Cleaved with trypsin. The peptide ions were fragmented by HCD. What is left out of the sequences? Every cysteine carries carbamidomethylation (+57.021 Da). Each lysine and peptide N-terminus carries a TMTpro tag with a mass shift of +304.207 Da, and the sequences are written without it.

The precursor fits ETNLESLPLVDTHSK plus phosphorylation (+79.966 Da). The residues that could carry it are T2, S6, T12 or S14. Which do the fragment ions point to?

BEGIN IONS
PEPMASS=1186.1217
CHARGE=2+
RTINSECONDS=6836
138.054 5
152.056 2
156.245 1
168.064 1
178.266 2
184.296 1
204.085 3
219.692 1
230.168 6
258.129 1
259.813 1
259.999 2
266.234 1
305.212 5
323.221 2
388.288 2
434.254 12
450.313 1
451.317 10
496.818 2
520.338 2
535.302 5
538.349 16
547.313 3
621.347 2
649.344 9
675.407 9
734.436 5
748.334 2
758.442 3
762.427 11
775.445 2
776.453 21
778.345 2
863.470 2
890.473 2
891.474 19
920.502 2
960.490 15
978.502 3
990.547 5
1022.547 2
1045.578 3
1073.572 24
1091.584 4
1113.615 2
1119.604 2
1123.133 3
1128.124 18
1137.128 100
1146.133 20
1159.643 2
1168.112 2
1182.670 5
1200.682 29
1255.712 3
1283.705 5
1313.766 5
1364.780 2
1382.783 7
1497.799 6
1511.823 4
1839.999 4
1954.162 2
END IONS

For b2 at 535.302, b3 at 649.344 and b4 at 762.427, S6 gives a match and placement on T2 gives none. S6, not T12, is consistent with y4 at 776.453, y6 at 990.547 and y8 at 1200.682. Evidence: y2 at 538.349, y4 at 776.453 and y8 at 1200.682. Fits S6. Does not fit S14. site: S6 | peptide: ETNLES[+79.9663]LPLVDTHSK.

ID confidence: 0.99
Peak assignments: 305.212 [cleaved tag], 434.254 [b1], 451.317 [y1], 520.338 [y2-18], 535.302 [b2], 538.349 [y2], 621.347 [a3], 649.344 [b3], 675.407 [y3], 734.436 [a4], 758.442 [y4-18], 762.427 [b4], 776.453 [y4], 863.470 [a5], 891.474 [b5], 920.502 [y14-98(2+)], 960.490 [b6-98], 990.547 [y6], 1073.572 [b7-98], 1137.128 [parent-98(2+)], 1182.670 [y8-18], 1200.682 [y8], 1283.705 [b9-98], 1313.766 [y9], 1382.783 [b10-98], 1497.799 [b11-98], 1511.823 [y11-98], 1839.999 [y14-98]